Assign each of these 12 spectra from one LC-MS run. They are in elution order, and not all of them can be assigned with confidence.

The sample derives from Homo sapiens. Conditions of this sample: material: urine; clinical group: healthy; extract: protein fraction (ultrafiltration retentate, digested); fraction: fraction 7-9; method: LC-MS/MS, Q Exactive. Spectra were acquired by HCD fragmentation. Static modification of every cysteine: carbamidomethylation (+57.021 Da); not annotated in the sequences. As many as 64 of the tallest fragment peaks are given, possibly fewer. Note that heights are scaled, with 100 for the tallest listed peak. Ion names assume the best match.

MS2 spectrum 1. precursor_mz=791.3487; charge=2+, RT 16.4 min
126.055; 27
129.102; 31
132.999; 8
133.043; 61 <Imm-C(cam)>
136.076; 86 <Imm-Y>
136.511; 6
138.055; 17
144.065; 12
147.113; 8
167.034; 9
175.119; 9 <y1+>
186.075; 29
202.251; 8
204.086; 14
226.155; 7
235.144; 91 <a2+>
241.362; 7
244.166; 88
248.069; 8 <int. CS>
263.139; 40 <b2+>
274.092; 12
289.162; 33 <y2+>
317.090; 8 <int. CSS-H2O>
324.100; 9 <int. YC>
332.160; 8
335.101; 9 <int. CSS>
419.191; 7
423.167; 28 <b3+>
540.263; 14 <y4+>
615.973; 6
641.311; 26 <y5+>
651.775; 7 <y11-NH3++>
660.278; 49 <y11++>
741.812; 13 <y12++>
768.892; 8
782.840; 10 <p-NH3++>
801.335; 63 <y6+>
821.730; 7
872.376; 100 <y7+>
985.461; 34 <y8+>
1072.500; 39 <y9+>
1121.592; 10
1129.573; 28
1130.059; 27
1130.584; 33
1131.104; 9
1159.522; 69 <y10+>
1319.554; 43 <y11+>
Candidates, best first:
* VYCSSLACTNHNR (prob. 99%)
Measured neutral mass: 1580.683 Da
Order not fixed by the main ion series: N10-H11

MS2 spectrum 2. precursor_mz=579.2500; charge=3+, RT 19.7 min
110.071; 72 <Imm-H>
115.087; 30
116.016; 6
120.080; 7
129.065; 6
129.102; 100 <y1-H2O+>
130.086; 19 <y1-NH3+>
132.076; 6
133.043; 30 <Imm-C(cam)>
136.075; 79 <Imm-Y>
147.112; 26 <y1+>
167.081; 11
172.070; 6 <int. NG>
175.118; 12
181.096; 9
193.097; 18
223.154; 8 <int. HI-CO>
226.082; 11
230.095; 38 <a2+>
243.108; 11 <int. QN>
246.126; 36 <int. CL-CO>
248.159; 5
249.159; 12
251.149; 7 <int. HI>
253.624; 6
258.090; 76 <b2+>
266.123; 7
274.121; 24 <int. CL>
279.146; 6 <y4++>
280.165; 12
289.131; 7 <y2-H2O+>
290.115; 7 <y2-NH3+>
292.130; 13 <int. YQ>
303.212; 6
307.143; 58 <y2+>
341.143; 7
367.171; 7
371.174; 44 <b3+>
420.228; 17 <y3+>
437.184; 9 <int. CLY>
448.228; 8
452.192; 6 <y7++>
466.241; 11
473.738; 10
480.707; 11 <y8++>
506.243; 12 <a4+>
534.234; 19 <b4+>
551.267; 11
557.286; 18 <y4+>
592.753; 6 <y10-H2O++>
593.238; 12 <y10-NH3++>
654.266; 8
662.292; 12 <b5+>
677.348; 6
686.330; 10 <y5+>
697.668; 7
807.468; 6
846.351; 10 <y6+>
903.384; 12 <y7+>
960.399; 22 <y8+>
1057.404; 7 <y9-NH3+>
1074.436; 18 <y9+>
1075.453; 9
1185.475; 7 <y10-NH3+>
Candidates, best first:
* PCLYQNGGCEHICK (prob. 99%)
Source protein: Pro-epidermal growth factor (EGF, P01133)
Protein positions: 744-757
Measured neutral mass: 1734.728 Da
Order not fixed by the main ion series: P1-C2

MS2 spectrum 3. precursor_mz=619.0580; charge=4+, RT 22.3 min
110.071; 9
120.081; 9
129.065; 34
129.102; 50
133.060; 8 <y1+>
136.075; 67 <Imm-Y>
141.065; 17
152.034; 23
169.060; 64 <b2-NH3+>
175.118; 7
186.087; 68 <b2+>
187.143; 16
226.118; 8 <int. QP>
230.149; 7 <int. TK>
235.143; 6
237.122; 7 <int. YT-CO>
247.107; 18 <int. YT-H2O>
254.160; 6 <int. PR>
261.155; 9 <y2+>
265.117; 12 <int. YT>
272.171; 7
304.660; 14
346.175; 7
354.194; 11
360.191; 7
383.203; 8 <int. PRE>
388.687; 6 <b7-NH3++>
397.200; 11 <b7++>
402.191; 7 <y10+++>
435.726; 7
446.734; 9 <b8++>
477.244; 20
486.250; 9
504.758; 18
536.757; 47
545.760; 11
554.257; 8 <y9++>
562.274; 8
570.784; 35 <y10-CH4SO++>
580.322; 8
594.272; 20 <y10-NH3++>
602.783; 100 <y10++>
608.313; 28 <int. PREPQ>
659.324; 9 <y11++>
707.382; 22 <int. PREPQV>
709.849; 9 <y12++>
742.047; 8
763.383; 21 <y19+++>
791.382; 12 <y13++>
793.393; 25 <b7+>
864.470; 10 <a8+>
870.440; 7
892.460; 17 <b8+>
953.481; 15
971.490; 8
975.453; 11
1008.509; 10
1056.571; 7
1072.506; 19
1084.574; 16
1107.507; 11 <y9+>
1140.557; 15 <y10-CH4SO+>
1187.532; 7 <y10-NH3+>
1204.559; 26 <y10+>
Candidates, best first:
* GQPREPQVYTLPPSREEM[Oxidation]TKN (prob. 99%)
Measured neutral mass: 2472.203 Da
Order not fixed by the main ion series: G1-Q2, P3-Q7, P13-T19

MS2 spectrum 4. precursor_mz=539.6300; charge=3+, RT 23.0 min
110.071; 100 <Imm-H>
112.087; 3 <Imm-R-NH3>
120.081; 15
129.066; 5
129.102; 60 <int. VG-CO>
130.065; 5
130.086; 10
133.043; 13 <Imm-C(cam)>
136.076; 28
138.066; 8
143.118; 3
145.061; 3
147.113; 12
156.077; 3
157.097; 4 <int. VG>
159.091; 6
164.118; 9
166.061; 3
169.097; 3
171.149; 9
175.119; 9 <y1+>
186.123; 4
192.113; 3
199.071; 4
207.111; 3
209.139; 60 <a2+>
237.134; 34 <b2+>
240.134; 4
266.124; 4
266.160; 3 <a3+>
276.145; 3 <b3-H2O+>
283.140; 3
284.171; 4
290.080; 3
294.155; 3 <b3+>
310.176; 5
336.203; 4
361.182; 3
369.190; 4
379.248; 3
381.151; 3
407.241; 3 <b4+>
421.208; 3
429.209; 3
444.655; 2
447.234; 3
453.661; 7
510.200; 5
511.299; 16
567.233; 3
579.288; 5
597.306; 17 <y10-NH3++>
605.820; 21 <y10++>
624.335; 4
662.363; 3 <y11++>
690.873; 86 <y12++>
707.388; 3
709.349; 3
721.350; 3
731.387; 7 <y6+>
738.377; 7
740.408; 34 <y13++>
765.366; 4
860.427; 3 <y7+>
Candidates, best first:
* HVGLPPREPVLSCR (prob. 99%)
Source protein: Ciliary neurotrophic factor receptor subunit alpha (CNTFR, P26992)
Protein positions: 104-117
Measured neutral mass: 1615.868 Da
Order not fixed by the main ion series: P5-R7, P9-C13
Probably co-isolated: VVHQDWLNGKEYK, charge 3, m/z 539.28; its peaks: y1+ 147.11, y2+ 310.18, b3+ 336.20, b5+ 579.29, y5+ 624.34, y6+ 738.38, b6+ 765.37

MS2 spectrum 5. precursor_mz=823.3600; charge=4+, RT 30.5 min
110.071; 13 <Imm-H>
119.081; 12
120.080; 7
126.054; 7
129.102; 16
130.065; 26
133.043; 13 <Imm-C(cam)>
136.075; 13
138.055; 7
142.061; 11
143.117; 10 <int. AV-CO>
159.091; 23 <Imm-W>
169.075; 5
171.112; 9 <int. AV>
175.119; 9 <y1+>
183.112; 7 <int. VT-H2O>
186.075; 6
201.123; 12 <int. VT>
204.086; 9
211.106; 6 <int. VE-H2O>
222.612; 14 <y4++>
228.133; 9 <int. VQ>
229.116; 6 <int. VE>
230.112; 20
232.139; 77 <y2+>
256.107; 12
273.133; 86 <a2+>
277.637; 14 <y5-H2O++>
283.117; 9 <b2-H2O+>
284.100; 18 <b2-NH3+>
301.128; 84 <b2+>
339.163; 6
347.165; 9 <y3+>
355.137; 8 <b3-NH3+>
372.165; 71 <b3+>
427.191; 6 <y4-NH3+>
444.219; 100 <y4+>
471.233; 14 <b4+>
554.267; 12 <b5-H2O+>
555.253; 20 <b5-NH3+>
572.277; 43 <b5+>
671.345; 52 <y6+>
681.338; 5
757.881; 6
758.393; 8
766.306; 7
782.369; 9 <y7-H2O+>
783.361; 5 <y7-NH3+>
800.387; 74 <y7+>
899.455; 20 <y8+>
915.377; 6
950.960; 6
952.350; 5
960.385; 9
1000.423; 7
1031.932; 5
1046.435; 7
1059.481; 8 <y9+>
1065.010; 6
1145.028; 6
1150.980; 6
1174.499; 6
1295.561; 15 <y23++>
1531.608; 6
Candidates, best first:
* NWAVTQ[Deamidated]PDNWHGHELGGSEDCVEVQPDGR (prob. 60%)
* NWAVTQPDN[Deamidated]WHGHELGGSEDCVEVQPDGR (prob. 20%)
* NWAVTQPDNWHGHELGGSEDCVEVQPDGR at M+1 (prob. 15%)
Source protein: Asialoglycoprotein receptor 2 (ASGR2, P07307)
Protein positions: 258-286
Measured neutral mass: 3289.411 Da

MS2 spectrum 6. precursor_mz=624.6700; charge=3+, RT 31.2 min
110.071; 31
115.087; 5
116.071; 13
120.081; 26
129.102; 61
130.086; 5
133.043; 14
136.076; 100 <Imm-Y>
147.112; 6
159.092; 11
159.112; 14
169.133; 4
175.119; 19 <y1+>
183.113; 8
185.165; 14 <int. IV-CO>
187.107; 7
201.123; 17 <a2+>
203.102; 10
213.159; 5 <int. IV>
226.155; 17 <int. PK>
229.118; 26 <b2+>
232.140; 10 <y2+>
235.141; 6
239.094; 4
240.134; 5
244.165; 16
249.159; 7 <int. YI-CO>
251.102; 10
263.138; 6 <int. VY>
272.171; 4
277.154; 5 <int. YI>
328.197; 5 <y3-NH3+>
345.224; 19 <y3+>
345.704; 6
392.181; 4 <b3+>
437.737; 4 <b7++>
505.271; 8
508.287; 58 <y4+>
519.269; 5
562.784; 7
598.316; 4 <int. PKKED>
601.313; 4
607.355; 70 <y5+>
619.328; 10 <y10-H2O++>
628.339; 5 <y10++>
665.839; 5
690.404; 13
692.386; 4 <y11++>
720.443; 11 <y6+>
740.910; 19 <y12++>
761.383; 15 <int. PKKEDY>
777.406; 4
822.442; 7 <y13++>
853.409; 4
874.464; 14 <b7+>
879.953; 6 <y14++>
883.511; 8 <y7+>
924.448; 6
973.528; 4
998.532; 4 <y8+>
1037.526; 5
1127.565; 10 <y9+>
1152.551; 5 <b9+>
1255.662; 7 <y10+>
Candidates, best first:
* IDYPKKEDYIVYLGR (prob. 99%)
Source protein: Urokinase-type plasminogen activator (PLAU, P00749)
Protein positions: 227-241
Measured neutral mass: 1870.988 Da
Order not fixed by the main ion series: none

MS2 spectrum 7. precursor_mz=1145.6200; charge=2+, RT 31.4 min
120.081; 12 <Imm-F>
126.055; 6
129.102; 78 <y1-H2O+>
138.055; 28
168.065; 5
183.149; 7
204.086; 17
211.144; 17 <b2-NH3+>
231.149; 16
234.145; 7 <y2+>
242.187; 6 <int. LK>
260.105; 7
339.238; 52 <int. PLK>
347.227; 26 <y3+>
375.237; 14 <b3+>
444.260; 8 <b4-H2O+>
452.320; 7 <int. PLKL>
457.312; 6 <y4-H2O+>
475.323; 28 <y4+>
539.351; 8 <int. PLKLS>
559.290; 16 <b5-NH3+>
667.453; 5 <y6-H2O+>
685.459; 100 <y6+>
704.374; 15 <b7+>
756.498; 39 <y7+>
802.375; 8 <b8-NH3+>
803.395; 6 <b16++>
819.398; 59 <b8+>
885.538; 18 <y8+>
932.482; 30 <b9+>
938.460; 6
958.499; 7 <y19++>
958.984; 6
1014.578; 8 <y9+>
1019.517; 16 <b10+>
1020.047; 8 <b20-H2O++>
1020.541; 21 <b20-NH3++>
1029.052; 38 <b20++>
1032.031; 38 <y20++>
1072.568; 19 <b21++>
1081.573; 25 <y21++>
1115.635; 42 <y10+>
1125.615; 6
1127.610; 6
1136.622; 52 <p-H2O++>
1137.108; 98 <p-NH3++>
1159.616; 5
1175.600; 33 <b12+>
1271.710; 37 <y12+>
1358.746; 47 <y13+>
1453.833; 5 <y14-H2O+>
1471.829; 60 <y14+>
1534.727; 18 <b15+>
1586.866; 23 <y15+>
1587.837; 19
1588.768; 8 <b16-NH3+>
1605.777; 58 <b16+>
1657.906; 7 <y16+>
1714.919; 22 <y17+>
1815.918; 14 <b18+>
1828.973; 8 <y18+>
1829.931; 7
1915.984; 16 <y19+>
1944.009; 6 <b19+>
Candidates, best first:
* KVFSNGADLSGVTEEAPLKLSK (prob. 99%)
Source protein: Alpha-1-antitrypsin (SERPINA1, P01009)
Protein positions: 334-355
Measured neutral mass: 2289.225 Da
Order not fixed by the main ion series: G11-V12, P17-L18

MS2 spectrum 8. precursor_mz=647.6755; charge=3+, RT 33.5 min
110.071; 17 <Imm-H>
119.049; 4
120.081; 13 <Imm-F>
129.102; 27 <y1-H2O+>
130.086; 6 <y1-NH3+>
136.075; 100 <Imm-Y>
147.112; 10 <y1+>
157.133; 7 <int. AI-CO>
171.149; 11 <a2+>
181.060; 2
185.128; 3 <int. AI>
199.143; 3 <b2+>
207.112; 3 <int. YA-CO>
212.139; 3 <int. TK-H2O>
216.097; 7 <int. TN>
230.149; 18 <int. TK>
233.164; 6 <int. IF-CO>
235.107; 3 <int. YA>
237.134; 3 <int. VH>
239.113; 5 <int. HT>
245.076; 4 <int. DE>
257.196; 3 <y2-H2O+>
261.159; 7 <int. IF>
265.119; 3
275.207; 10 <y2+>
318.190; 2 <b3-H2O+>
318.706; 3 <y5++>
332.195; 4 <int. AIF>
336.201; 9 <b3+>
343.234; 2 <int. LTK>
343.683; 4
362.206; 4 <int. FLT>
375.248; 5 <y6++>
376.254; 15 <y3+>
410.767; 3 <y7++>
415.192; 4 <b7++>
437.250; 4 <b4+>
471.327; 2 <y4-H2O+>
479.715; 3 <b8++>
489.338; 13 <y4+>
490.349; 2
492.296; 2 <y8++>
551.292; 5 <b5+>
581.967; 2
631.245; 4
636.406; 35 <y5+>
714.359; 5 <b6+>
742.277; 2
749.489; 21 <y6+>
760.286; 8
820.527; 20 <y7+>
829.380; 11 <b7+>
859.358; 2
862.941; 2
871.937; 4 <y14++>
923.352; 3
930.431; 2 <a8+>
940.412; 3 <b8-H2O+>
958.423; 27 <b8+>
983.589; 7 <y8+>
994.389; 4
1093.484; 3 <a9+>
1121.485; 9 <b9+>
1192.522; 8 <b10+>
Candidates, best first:
* VVHTNYDEYAIFLTKK (prob. 99%)
Source protein: Protein AMBP (AMBP, P02760)
Protein positions: 122-137
Measured neutral mass: 1940.005 Da
Order not fixed by the main ion series: none

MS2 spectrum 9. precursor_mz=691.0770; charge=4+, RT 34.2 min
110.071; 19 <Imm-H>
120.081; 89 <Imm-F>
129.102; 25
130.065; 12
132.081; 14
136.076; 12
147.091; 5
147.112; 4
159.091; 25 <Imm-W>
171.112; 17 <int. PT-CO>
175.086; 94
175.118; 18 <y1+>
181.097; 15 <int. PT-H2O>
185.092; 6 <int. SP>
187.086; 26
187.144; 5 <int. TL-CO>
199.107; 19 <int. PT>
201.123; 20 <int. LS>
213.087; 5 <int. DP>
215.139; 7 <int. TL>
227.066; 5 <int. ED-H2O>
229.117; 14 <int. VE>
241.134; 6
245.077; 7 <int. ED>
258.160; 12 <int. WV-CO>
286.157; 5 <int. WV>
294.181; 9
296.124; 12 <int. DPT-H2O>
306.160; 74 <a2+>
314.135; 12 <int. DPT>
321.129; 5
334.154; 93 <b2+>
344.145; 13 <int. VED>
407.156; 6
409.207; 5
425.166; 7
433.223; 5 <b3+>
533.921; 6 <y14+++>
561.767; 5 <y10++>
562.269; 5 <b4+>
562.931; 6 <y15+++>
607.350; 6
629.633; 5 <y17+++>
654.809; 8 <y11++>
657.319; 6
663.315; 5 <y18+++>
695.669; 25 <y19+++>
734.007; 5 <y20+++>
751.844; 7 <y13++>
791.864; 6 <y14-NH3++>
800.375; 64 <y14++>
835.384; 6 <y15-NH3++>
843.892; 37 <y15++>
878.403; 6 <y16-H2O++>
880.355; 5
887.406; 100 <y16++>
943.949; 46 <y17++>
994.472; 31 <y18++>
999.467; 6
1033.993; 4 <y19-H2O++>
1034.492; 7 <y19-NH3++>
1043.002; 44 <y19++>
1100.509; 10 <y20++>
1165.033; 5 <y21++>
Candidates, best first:
* FWVEDPTLSSPGHWSSAGCETVRR (prob. 99%)
Source protein: Adhesion G-protein coupled receptor G1 (ADGRG1, Q9Y653)
Protein positions: 348-371
Measured neutral mass: 2760.279 Da
Order not fixed by the main ion series: F1-W2, G12-H13, S15-R23

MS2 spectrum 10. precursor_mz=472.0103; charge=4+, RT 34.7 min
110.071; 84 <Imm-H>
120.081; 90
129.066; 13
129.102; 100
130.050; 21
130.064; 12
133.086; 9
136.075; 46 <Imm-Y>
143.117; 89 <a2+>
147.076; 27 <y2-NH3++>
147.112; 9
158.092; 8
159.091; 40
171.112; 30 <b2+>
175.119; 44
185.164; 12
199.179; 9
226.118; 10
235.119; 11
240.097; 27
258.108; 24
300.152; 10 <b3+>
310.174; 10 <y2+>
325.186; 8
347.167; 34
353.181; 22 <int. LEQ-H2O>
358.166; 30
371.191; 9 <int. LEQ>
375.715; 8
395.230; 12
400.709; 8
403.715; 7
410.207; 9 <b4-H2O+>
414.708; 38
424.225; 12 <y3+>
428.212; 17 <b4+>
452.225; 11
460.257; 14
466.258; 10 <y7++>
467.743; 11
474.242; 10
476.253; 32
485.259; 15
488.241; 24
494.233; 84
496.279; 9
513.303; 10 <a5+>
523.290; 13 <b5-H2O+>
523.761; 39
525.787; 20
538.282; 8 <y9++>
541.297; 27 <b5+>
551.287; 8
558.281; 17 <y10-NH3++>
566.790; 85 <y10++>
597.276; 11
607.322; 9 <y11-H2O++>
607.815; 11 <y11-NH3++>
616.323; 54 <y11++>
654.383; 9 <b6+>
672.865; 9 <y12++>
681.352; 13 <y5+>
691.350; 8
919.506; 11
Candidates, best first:
* GLEQLLVGGSHLKENKY (prob. 99%)
Source protein: Collagen alpha-1(VI) chain (COL6A1, P12109)
Protein positions: 136-152
Measured neutral mass: 1884.012 Da
Order not fixed by the main ion series: G1-L2, G9-S10, H11-L12, K13-E14, K16-Y17

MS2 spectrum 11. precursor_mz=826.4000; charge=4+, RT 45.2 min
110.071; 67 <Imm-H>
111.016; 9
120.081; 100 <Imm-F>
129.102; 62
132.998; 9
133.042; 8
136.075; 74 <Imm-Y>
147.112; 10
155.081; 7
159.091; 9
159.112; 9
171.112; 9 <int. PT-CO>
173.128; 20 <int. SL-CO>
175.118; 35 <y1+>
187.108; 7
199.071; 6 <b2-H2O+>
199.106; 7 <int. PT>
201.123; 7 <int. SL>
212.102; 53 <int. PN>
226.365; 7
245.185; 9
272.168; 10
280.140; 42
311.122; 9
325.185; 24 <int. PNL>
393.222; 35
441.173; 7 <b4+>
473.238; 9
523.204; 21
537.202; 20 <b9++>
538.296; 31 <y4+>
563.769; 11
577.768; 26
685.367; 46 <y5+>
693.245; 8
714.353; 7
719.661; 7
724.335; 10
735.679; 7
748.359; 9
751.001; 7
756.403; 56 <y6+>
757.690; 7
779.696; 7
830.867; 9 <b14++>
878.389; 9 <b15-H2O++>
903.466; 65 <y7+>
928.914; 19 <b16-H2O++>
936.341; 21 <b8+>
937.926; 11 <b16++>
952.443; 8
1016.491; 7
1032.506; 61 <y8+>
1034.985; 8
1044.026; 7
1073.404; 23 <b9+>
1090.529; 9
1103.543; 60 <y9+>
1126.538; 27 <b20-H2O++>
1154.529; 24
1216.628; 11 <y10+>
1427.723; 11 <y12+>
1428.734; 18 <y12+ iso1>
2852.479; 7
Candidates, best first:
* DTSHHDQDHPTFNKITPNLAEFAFSLYR at M+1 (prob. 90%)
Source protein: Alpha-1-antitrypsin (SERPINA1, P01009)
Protein positions: 36-63
Measured neutral mass: 3301.571 Da (M+1 peak)
Order not fixed by the main ion series: D1-H4, H5-D8, P10-K14, I15-T16, P17-N18, S25-Y27

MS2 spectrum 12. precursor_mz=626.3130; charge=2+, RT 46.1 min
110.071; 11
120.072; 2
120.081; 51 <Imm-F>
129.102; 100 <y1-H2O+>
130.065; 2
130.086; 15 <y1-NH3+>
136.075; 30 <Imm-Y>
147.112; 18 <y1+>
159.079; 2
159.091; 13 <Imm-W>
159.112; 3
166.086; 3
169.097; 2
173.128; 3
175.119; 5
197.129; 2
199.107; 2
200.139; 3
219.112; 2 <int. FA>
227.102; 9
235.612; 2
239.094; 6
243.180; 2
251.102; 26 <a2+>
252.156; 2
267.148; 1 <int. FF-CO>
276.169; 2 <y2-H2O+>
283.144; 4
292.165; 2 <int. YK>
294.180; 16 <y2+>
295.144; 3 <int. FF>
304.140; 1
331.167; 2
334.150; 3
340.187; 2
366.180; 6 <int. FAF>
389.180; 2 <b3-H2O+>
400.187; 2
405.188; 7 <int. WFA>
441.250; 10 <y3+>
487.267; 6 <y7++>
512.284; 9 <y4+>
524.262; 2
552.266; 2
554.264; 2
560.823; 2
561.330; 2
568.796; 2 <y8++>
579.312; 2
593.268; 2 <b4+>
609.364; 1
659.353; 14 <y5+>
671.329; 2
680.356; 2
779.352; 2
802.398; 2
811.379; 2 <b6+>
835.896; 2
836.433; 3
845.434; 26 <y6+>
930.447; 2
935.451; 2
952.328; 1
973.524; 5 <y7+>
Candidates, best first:
* DYKWFAFFK (prob. 99%)
Source protein: Dipeptidyl peptidase 1 (CTSC, P53634)
Protein positions: 98-106
Measured neutral mass: 1250.611 Da
Order not fixed by the main ion series: none